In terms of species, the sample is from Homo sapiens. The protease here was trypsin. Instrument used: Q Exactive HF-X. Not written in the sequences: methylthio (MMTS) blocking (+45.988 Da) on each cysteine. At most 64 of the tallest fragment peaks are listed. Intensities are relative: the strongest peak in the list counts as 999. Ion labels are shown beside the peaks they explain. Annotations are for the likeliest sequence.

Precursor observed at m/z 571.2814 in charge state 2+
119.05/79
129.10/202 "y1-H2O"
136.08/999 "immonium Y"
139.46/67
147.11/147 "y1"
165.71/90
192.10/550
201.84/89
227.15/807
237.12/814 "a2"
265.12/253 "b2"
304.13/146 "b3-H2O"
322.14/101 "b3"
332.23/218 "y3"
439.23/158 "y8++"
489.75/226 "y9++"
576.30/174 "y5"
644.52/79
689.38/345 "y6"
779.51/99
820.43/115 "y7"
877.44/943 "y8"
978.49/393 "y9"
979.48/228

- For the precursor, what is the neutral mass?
  Neutral mass = 2 × (m/z − 1.00728) = 1140.548 Da.

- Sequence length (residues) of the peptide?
  It contains 10 residues.

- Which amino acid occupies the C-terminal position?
  K = lysine.

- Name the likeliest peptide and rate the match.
  YTGMLEDGKK (99%)

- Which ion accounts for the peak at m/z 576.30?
  Assignment for m/z 576.30: y5, i.e. the last 5 residues (EDGKK), charge 1+.

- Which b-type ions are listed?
  b2 and b3.